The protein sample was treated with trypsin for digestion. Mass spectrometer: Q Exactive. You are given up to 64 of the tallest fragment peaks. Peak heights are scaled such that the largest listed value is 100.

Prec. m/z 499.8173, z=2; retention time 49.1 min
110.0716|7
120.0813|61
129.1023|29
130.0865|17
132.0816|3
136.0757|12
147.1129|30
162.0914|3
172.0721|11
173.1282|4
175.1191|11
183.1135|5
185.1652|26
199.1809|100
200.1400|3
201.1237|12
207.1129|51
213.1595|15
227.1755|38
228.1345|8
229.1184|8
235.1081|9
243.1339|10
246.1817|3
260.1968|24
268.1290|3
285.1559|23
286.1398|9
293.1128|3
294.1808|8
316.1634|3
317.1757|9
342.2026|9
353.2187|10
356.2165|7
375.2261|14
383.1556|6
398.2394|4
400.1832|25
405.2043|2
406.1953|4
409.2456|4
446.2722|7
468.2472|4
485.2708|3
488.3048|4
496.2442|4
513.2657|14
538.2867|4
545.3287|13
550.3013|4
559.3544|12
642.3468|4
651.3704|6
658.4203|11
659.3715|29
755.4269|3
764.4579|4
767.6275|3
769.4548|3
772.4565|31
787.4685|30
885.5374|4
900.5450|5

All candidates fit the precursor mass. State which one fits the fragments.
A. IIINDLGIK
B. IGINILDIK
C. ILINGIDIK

Result: C, ILINGIDIK.

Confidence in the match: 99%
Labelled peaks:
129.1023	y1-H2O
130.0865	y1-NH3
147.1129	y1
199.1809	a2
227.1755	b2
260.1968	y2
285.1559	internal ING
286.1398	internal GID
342.2026	internal IDI
375.2261	y3
398.2394	internal LING
400.1832	internal NGID
488.3048	y4
545.3287	y5
642.3468	y6-NH3
659.3715	y6
755.4269	y7-NH3
772.4565	y7
885.5374	y8
Likely interfering peptide: SFLIEYVK/2 at m/z 499.78, with b2 235.1081, y2 246.1817, y3 409.2456, y4 538.2867, y5 651.3704, y6 764.4579